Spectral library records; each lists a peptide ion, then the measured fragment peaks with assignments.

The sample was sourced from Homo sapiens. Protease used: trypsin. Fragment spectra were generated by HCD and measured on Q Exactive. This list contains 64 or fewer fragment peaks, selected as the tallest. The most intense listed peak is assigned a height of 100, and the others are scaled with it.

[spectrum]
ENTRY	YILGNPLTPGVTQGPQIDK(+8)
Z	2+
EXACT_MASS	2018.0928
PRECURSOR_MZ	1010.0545
MZ	I	Ion
1147.621	100	y11
1458.807	44	y14
277.155	26	b2
249.160	24	a2
1248.670	24	y12
665.372	18	y6
894.478	15	y8
285.156	14	internal-LGN
136.076	14	immonium Y
329.150	14
312.192	11	internal-PLT
561.304	11	b5
516.283	11
608.351	9	y5
544.275	8	b5-NH3
448.218	8
993.515	8
1130.609	7
211.144	7	internal-PL
1146.617	6
1050.571	6	y10
729.906	6	y14++
776.410	5	y7-NH3
420.224	5
1361.755	5	y13
483.256	5	internal-PGVTQ
1629.871	5	y16
270.154	5	y2
574.314	5	y11++
183.149	5	internal-PL-CO
641.330	5	b6-NH3
403.198	5
294.181	4	internal-PLT-H2O
533.310	4	a5
793.428	4	y7
390.239	4	b3
447.263	4	b4
872.491	4	b8
1630.854	4
431.191	4
754.419	4	b7-NH3
257.161	4
878.471	4
855.455	4	b8-NH3
624.838	4	y12++
127.518	4
720.901	3	y14-H2O++
765.393	3
1129.612	3	y11-H2O
233.092	3
1441.812	3
994.505	3
742.376	3
284.197	3	internal-ILG
127.507	3
1572.855	3	y15
155.127	3	y1
794.445	3
854.484	3	b8-H2O
335.138	3
658.361	2	b6
579.320	2
426.239	2
398.243	2	internal-ILGN
Reliability: 0.99

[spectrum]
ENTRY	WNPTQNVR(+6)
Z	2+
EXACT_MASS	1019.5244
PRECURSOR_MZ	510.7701
MZ	I	Ion
720.412	100	y6
159.092	55	immonium W
284.104	42	b2-NH3
120.081	40
214.098	31
623.358	22	y5
170.061	20
360.709	18	y6++
130.066	16
136.076	15
728.409	13
522.312	12	y4
834.456	11	y7
181.139	11	y1
747.448	11
727.402	10
132.081	8
641.378	8
454.272	7
554.344	6
169.134	6
394.251	6	y3
640.371	5
301.131	5	b2
400.703	5
553.342	5
244.167	5
187.088	5
729.402	5
201.103	5
703.385	5	y6-NH3
479.237	5
256.109	4
374.231	4
719.408	4
187.145	4
633.341	4
720.542	4
702.395	4	y6-H2O
239.083	4
874.445	4
441.257	3
606.336	3	y5-NH3
422.756	3
833.344	3
267.152	3
169.078	3
171.114	3
137.117	3
262.153	3
845.424	3
101.072	3	immonium Q
505.283	3	y4-NH3
351.706	3	y6-H2O++
147.113	2
164.114	2	y1-NH3
197.129	2
762.327	2
493.748	2
650.395	2
199.182	2
280.206	2	y2
181.125	2
268.172	2
Reliability: 0.99

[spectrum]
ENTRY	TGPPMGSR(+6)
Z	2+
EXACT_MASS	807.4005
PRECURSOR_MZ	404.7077
MZ	I	Ion
553.288	100	y5
325.674	78	y6++
709.393	42
277.149	31	y5++
299.063	28
181.140	26	y1
223.065	25
650.337	21	y6
110.072	19
524.314	18
244.166	17
129.103	15
199.181	15
581.311	14
120.081	13
131.082	12	a2
707.353	12	y7
149.024	12
652.374	11
107.967	9
137.116	9
127.087	9	internal-GP-CO
422.219	9
456.230	8	y4
325.193	8	y3
764.214	8
157.098	8
224.065	8
101.072	7
184.821	7
155.082	7	internal-GP
130.087	7
336.409	6
155.129	6
175.726	6
137.103	6
154.156	6
Reliability: 0.99

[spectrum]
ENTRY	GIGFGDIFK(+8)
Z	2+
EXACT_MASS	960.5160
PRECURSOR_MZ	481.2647
MZ	I	Ion
143.118	100	a2
791.419	35	y7
302.195	18	y2
120.081	17	immonium F
171.113	17	b2
137.117	11	y1-H2O
155.127	11	y1
587.329	11	y5
377.146	9	internal-GFGD
177.102	8	internal-GF-CO
137.104	7
252.180	7
159.092	7
462.235	6
205.097	6	internal-GF
110.072	6
141.066	5
415.280	5	y3
490.229	4
734.394	4	y6
228.135	4	b3
320.124	4	internal-FGD
286.141	3	internal-GDI
159.077	3
493.724	3
494.225	3
652.809	3
451.180	2
284.184	2	y2-H2O
652.305	2
609.301	2
272.175	2
524.211	2
472.270	2
535.267	2
274.119	2
132.081	2
262.119	2	internal-GFG
630.300	2
437.182	2
601.289	2
273.160	2
187.072	2
234.170	2
201.124	2
637.294	2
593.286	2
466.236	2
790.404	1
550.266	1
530.305	1	y4
405.214	1
130.066	1
445.208	1
170.060	1
956.442	1
705.277	1
225.098	1
472.760	1
233.165	1
479.196	1
457.230	1
258.144	1
245.165	1
Reliability: 0.99

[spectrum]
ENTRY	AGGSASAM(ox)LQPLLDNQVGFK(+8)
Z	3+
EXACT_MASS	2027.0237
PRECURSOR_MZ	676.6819
MZ	I	Ion
1138.634	100	y10
701.376	67
185.129	60
928.502	60	y8
1056.552	55
812.475	54
101.071	52	a2
183.149	48
455.267	48
814.458	45
815.413	41	y7
120.082	37	immonium F
942.521	35
157.134	35
359.217	33	y3
211.144	31
649.259	30	b8
136.076	30
155.127	30	y1
325.135	28
522.821	28
373.200	27
167.020	26
228.134	26
950.567	26
966.532	26
890.400	25	b10
127.087	25
700.379	24	y6
539.328	24
129.066	24	b2
570.318	24
458.283	23	y4
137.117	22	y1-H2O
631.244	21	b8-H2O
909.521	20
256.129	20
1023.548	20
155.081	19
356.193	19
242.150	18
243.110	18
1169.637	17
1041.565	17	y9
375.203	16
231.117	16
512.280	16	y9-H2O++
569.820	16	y10++
389.185	16	internal-M(ox)LQ
925.483	15
502.223	14	b7
959.497	14
187.144	14
614.339	13
486.278	13
439.253	12	internal-PLLD
762.348	12	b9
757.354	12
834.479	12
186.087	11	b3
299.135	11
521.319	11
872.409	11
1667.239	11
Reliability: 0.99